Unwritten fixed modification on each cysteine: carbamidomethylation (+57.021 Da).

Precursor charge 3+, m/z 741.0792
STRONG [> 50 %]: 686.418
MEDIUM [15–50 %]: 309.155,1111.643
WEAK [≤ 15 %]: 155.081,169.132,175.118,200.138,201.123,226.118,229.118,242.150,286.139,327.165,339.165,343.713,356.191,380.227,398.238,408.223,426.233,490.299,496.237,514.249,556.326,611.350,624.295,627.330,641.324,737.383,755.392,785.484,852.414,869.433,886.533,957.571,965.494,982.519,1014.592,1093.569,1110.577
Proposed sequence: IDIGDLQNLQPGATVPVTLTR (high, 99%)
Elemental formula: C97H165N27O32
Share of listed intensity explained: 84%
Cleavages seen: 14 of 20
Precursor neutral mass: 2220.216 Da
Order not shown by the fragments: I1-D2, I3-D5, P16-V17, T18-T20
Annotated peaks:
mz,ion
155.081,internal-PG
175.118,y1
201.123,a2
226.118,internal-QP
229.118,b2
242.150,internal-LQ
286.139,internal-DIG
327.165,internal-PGAT
343.713,y6 2+
356.191,internal-LQN
426.233,internal-PGATV
490.299,y4
496.237,b5-H2O
514.249,b5
556.326,y11 2+
611.350,y12-H2O 2+
627.330,b6
686.418,y6
737.383,b7-H2O
755.392,b7
785.484,y7
852.414,b8-NH3
869.433,b8
886.533,y8
957.571,y9
965.494,b9-NH3
982.519,b9
1014.592,y10
1110.577,b10
1111.643,y11

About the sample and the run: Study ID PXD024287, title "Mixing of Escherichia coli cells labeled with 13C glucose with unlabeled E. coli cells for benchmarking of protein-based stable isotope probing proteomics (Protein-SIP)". The sample analysed here came from Escherichia coli. SDT lysis at 95 °C, FASP tryptic digestion; 400 ng peptides on a C18 precolumn and 50 cm PepMap C18 EASY-Spray column, 140 min gradient, Q Exactive Plus, MS1 resolution 70,000. Experimental condition: strain: K-12; material: cell pellet; medium: M9 minimal medium with glucose. Digestion protease: trypsin. The fragmentation method was HCD, and the measurements were made on Q Exactive Plus.